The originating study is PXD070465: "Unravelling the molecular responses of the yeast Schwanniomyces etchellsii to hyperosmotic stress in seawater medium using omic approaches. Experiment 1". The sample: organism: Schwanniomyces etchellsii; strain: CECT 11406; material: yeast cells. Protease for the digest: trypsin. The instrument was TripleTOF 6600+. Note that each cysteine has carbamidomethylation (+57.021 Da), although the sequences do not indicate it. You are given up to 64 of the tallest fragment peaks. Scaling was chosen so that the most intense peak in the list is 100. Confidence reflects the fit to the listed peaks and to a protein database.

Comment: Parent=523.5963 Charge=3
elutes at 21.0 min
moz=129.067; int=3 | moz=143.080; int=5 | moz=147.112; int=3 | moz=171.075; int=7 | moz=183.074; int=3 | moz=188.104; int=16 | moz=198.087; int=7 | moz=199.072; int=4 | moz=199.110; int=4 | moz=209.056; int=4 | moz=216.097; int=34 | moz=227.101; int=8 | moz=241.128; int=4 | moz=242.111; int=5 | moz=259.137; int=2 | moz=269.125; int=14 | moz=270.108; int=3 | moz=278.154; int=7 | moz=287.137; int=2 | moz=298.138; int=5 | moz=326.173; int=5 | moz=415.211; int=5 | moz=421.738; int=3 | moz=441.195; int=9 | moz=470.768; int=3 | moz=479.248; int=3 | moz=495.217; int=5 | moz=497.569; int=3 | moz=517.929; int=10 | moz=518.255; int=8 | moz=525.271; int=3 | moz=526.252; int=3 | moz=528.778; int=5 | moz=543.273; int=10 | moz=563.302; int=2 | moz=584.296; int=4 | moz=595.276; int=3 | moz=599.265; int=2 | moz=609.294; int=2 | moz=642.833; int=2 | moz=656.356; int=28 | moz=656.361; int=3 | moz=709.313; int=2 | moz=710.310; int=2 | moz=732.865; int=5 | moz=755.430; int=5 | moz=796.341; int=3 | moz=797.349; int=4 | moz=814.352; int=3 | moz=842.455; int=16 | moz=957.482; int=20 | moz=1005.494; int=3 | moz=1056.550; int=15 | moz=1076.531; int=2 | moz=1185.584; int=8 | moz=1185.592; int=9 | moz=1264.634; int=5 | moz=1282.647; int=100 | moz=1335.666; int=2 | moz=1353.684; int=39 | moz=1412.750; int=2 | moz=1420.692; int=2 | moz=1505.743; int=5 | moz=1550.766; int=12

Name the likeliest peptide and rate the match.
NTAPEVDSVLQHMK [secure]

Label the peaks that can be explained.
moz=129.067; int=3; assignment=unknown | moz=143.080; int=5; assignment=unknown | moz=147.112; int=3; assignment=y(1) | moz=171.075; int=7; assignment=unknown | moz=183.074; int=3; assignment=unknown | moz=188.104; int=16; assignment=a(2) | moz=198.087; int=7; assignment=b(2)-H2O | moz=199.072; int=4; assignment=b(2)-NH3 | moz=199.110; int=4; assignment=int(PE-CO) | moz=209.056; int=4; assignment=unknown | moz=216.097; int=34; assignment=b(2) | moz=227.101; int=8; assignment=int(PE) | moz=241.128; int=4; assignment=unknown | moz=242.111; int=5; assignment=unknown | moz=259.137; int=2; assignment=a(3) | moz=269.125; int=14; assignment=b(3)-H2O | moz=270.108; int=3; assignment=b(3)-NH3 | moz=278.154; int=7; assignment=y(2) | moz=287.137; int=2; assignment=b(3) | moz=298.138; int=5; assignment=int(APE) | moz=326.173; int=5; assignment=int(PEV) | moz=415.211; int=5; assignment=y(3) | moz=421.738; int=3; assignment=y(7)^2 | moz=441.195; int=9; assignment=int(PEVD) | moz=470.768; int=3; assignment=unknown | moz=479.248; int=3; assignment=y(8)^2 | moz=495.217; int=5; assignment=b(5)-H2O | moz=497.569; int=3; assignment=unknown | moz=517.929; int=10; assignment=p-NH3^3 | moz=518.255; int=8; assignment=unknown | moz=525.271; int=3; assignment=unknown | moz=526.252; int=3; assignment=y(4)-NH3 | moz=528.778; int=5; assignment=y(9)^2 | moz=543.273; int=10; assignment=y(4) | moz=563.302; int=2; assignment=unknown | moz=584.296; int=4; assignment=y(10)-H2O^2 | moz=595.276; int=3; assignment=b(6)-NH3 | moz=599.265; int=2; assignment=unknown | moz=609.294; int=2; assignment=unknown | moz=642.833; int=2; assignment=unknown | moz=656.356; int=28; assignment=y(5) | moz=656.361; int=3; assignment=unknown | moz=709.313; int=2; assignment=b(7)-H2O | moz=710.310; int=2; assignment=b(7)-NH3 | moz=732.865; int=5; assignment=unknown | moz=755.430; int=5; assignment=y(6) | moz=796.341; int=3; assignment=b(8)-H2O | moz=797.349; int=4; assignment=unknown | moz=814.352; int=3; assignment=b(8) | moz=842.455; int=16; assignment=y(7) | moz=957.482; int=20; assignment=y(8) | moz=1005.494; int=3; assignment=unknown | moz=1056.550; int=15; assignment=y(9) | moz=1076.531; int=2; assignment=unknown | moz=1185.584; int=8; assignment=unknown | moz=1185.592; int=9; assignment=y(10) | moz=1264.634; int=5; assignment=y(11)-H2O | moz=1282.647; int=100; assignment=y(11) | moz=1335.666; int=2; assignment=y(12)-H2O | moz=1353.684; int=39; assignment=y(12) | moz=1412.750; int=2; assignment=unknown | moz=1420.692; int=2; assignment=unknown | moz=1505.743; int=5; assignment=unknown | moz=1550.766; int=12; assignment=unknown

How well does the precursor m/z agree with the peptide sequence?
Calc. m/z 523.5961, error +0.4 ppm.

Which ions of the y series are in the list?
y1, y2, y3, y4, y5, y6, y7, y8, y9, y10, y11 and y12.

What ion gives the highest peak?
The ion observed at m/z 1282.647 is y(11). It represents the last 11 residues (PEVDSVLQHMK), charge 1+.